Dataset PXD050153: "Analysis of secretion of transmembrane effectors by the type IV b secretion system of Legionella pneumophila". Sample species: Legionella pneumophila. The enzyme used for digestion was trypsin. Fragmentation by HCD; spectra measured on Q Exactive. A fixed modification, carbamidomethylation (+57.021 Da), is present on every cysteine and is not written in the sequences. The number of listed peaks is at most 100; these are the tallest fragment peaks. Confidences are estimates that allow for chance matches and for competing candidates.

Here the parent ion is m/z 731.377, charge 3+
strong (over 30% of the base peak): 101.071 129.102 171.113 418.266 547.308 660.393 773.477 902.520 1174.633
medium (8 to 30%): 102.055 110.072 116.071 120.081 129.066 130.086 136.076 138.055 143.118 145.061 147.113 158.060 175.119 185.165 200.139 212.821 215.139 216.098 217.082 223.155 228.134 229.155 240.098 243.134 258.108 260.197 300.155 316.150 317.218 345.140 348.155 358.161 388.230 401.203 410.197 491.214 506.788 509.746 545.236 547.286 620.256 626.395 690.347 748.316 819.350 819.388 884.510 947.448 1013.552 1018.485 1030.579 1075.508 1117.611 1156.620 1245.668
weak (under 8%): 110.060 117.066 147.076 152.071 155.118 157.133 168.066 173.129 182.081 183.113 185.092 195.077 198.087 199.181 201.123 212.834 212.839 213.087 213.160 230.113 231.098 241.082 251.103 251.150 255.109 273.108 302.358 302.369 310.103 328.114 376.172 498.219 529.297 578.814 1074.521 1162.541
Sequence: KAPSYE(+14.02)EQAGSQELLETGIK
Chance of being right: 85%
Could also be: another sequence or form [15%]
Modifications: methylation on E6
Molecular formula: C95H154N24O35
Theoretical neutral mass: 2191.1008 Da
Cleavages seen: 16 of 19
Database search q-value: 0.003
From protein: ATP synthase subunit beta (atpD, Q5ZRA1)
Location: 111-130
Assigned peaks: immonium Q (101.071) | immonium E (102.055) | int GS-28 (117.066) | int AG (129.066) | y1-18 (129.102) | y1-17 (130.086) | immonium Y (136.076) | int GI-28 (143.118) | int GS (145.061) | y1 (147.113) | int GI (171.113) | b2-17 (183.113) | int PS (185.092) | int SQ-18 (198.087) | b2 (200.139) | y4-17^2+ (201.123) | int ET-18 (213.087) | int EL-28 (215.139) | int SQ (216.098) | int EQ-28 (230.113) | int ET (231.098) | int EQ-18 (240.098) | int EL (243.134) | int SY (251.103) | int EQ (258.108) | y2 (260.197) | int E(+14.02)E (273.108) | y3 (317.218) | int SQE (345.140) | int PSY (348.155) | int LETG (401.203) | b7^2+ (410.197) | y4 (418.266) | int PSYE(+14.02) (491.214) | y9-18^2+ (506.788) | b9^2+ (509.746) | y5-18 (529.297) | b5 (547.286) | y5 (547.308) | y11-18^2+ (578.814) | int PSYE(+14.02)E (620.256) | y6 (660.393) | b6 (690.347) | int PSYE(+14.02)EQ (748.316) | y7 (773.477) | b7 (819.388) | y8-18 (884.510) | y8 (902.520) | b8 (947.448) | y9-17 (1013.552) | b9 (1018.485) | y9 (1030.579) | b10 (1075.508) | y10 (1117.611) | y11-18 (1156.620) | b11 (1162.541) | y11 (1174.633) | y12 (1245.668)